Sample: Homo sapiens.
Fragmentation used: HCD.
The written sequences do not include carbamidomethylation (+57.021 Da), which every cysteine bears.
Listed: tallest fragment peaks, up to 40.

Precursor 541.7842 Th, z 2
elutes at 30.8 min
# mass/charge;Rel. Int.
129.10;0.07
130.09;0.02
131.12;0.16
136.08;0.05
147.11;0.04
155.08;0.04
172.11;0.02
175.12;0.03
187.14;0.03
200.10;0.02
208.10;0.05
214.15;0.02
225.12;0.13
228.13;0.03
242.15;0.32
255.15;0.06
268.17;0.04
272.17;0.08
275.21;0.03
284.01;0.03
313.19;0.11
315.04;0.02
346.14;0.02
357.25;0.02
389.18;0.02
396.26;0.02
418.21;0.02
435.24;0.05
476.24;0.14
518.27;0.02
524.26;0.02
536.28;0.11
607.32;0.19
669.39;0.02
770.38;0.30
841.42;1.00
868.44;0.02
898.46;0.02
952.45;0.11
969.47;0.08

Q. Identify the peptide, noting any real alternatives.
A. IQAYATYPR
Confidence: confident
Alternative assignments: none

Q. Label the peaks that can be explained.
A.
* 136.08 = imm(Y)
* 172.11 = internal QA-CO
* 175.12 = y1
* 200.10 = internal QA
* 214.15 = a2
* 225.12 = b2-NH3
* 242.15 = b2
* 255.15 = y2-NH3
* 272.17 = y2
* 313.19 = b3
* 418.21 = y3-NH3
* 435.24 = y3
* 476.24 = y8-H2O++
* 518.27 = y4-H2O
* 536.28 = y4
* 607.32 = y5
* 770.38 = y6
* 841.42 = y7
* 952.45 = y8-NH3
* 969.47 = y8

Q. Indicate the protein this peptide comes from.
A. ATP-dependent DNA helicase DDX31 (DDX31, Q9H8H2), residues 719 to 727.

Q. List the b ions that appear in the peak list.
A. b2 and b3.

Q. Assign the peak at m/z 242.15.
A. The ion b2 accounts for m/z 242.15: the first 2 residues (IQ), charge 1+.

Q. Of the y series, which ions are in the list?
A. y1, y2, y3, y4, y5, y6, y7 and y8.